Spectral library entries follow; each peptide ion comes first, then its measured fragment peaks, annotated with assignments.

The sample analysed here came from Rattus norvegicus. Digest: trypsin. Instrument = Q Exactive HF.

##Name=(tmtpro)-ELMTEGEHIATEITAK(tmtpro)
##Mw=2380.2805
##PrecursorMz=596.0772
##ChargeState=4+
110.071[0.595] imm(H)
120.081[0.247]
136.076[0.124]
141.102[0.070]
145.097[0.128]
169.097[0.079]
197.128[0.066]
230.170[0.091]
305.215[0.130] whole tag
323.225[0.150]
388.288[0.086]
434.257[0.089] b1
440.283[0.108]
451.320[1.000] y1
522.357[0.577] y2
547.341[0.137] b2
548.373[0.094]
580.363[0.076]
614.346[0.082]
623.405[0.300] y3
661.384[0.224]
678.381[0.125] b3
727.429[0.112]
798.442[0.304]
908.471[0.087] b5
946.512[0.084]
1065.636[0.113]
1094.536[0.480] b7
1203.600[0.199] a8
1231.595[0.946] b8
1316.681[0.076] a9
1334.743[0.093]
1344.678[0.368] b9
1415.716[0.430] b10
1498.753[0.629] b11-H2O
1516.764[0.157] b11
1601.781[0.069]
1617.814[0.073] a12
1627.794[0.359] b12-H2O
1645.806[0.348] b12
Confidence: near certain, 99%

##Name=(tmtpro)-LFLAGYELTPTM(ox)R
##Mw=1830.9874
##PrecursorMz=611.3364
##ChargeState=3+
119.049[0.039]
120.081[0.081] imm(F)
136.076[0.938] imm(Y)
175.119[0.065] y1
193.097[0.182] int. GY-CO
215.139[0.059] int. LT
221.092[0.070] int. GY
265.118[0.037] int. YE-CO
293.113[0.077] int. YE
305.214[0.042] whole tag
316.161[0.032]
390.304[0.060] a1
418.298[0.288] b1
423.201[0.033] y3
439.229[0.062]
456.256[0.399] y4-CH4SO
513.278[0.080]
520.254[0.425] y4
537.372[0.049] a2
557.304[0.303] y5-CH4SO
565.367[0.628] b2
605.394[0.034]
621.302[0.255] y5
650.456[0.064] a3
652.379[0.036]
670.388[0.354] y6-CH4SO
678.451[0.679] b3
728.462[0.046]
734.386[0.226] y6
749.488[0.438] b4
781.419[0.075]
799.430[0.268] y7-CH4SO
806.509[1.000] b5
863.428[0.110] y7
941.578[0.073] a6
962.495[0.067] y8-CH4SO
969.573[0.131] b6
1019.515[0.120] y9-CH4SO
1090.553[0.042] y10-CH4SO
1098.616[0.174] b7
Confidence: near certain, 99%

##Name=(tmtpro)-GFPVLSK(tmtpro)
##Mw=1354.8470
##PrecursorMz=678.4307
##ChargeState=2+
110.071[0.046]
120.081[0.064] imm(F)
136.076[0.048]
159.091[0.036]
197.128[0.024] int. PV
230.170[0.131]
232.177[0.029]
233.180[0.056]
305.214[0.085] whole tag
323.225[0.054]
362.236[0.171] b1
388.288[0.040]
451.320[0.285] y1
481.309[0.172] a2
508.341[0.023]
509.304[0.319] b2
538.352[0.173] y2
549.339[0.026]
651.436[0.187] y3
660.437[0.048]
661.420[0.104]
669.426[0.027] parent-H2O 2+
687.420[0.034] b4-H2O
690.433[0.029]
692.437[0.037]
705.425[0.196] b4
750.505[0.027] y4
763.434[0.045]
790.515[0.024] a5
818.509[0.141] b5
847.556[0.402] y5
905.541[0.064] b6
994.625[0.066] y6
1051.647[0.045]
1123.681[0.039]
1126.691[0.049]
1181.713[0.035]
1195.718[0.550]
1199.731[0.706]
1355.867[1.000]
Confidence: near certain, 99%

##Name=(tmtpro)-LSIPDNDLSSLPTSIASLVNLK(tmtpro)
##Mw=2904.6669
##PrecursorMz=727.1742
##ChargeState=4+
201.123[0.045] int. SI
213.087[0.050] int. PD
268.129[0.104] int. PTS-H2O
286.140[0.054] int. PTS
327.130[0.065] int. PDN
371.229[0.055] int. ASLV
381.214[0.076]
399.224[0.048] int. SLPT
418.298[0.088] b1
425.130[0.046]
442.157[0.487] int. PDND
451.320[0.437] y1
470.262[0.061] int. PTSIA
487.320[0.058] b2-H2O
505.330[0.256] b2
539.282[0.058]
555.239[0.045] int. PDNDL
564.404[0.198] y2
590.419[0.110] a3
600.404[0.193] b3-H2O
617.412[0.066]
618.414[1.000] b3
652.366[0.065]
661.420[0.059] y3-NH3
678.447[0.469] y3
760.488[0.042] y4-NH3
777.515[0.270] y4
830.494[0.091] b5
890.599[0.071] y5
977.631[0.146] y6
1041.537[0.046]
1048.668[0.143] y7
1059.563[0.530] b7
1172.648[0.094] b8
1259.679[0.043] b9
1310.687[0.046]
1328.701[0.092] b10-H2O
1441.781[0.069] b11-H2O
1446.885[0.072] y11
1459.796[0.045] b11
Confidence: near certain, 99%

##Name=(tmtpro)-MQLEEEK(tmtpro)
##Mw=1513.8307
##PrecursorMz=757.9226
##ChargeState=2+
110.071[0.072]
120.081[0.025]
175.119[0.029]
230.170[0.136]
232.177[0.031]
233.180[0.049]
272.172[0.045]
305.214[0.124] whole tag
323.225[0.100]
388.288[0.049]
408.260[0.048] a1
436.254[0.144] b1
451.320[0.166] y1
499.299[0.032]
548.373[0.036]
564.313[0.150] b2
580.361[0.088] y2
649.401[0.033] a3
677.397[0.112] b3
709.405[0.110] y3
748.916[0.026] parent-H2O 2+
806.439[0.151] b4
838.447[0.115] y4
935.481[0.125] b5
951.531[0.091] y5
1062.563[0.030] y6-NH3
1064.524[0.146] b6
1079.590[0.078] y6
1082.535[0.044]
1130.556[0.039]
1210.631[0.081]
1282.667[0.045]
1285.676[0.072]
1336.683[0.071]
1341.698[0.127]
1353.700[0.655]
1358.716[0.911]
1386.716[0.046]
1497.810[0.028]
1514.837[1.000] parent
Confidence: near certain, 99%

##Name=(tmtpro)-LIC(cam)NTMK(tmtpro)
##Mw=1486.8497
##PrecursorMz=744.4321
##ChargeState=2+
110.071[0.176]
120.081[0.087]
136.076[0.051]
175.119[0.062]
230.170[0.210]
232.177[0.055]
233.180[0.075]
305.214[0.244] whole tag
323.225[0.175]
348.257[0.057]
388.288[0.067]
390.304[0.152] a1
418.298[0.434] b1
440.283[0.052]
451.320[0.293] y1
489.335[0.056]
531.382[0.199] b2
560.372[0.108]
582.360[0.110] y2
673.457[0.119]
683.409[0.098] y3
691.414[0.078] b3
735.918[0.036] parent-NH3 2+
797.451[0.109] y4
805.456[0.135] b4
906.503[0.148] b5
957.482[0.263] y5
1037.544[0.107] b6
1070.566[0.203] y6
1101.573[0.048]
1183.650[0.076]
1255.686[0.057]
1258.696[0.078]
1309.700[0.086]
1314.720[0.151]
1326.720[0.812]
1330.733[0.214]
1332.740[0.736]
1487.860[1.000] parent
2012.102[0.045]
Confidence: near certain, 99%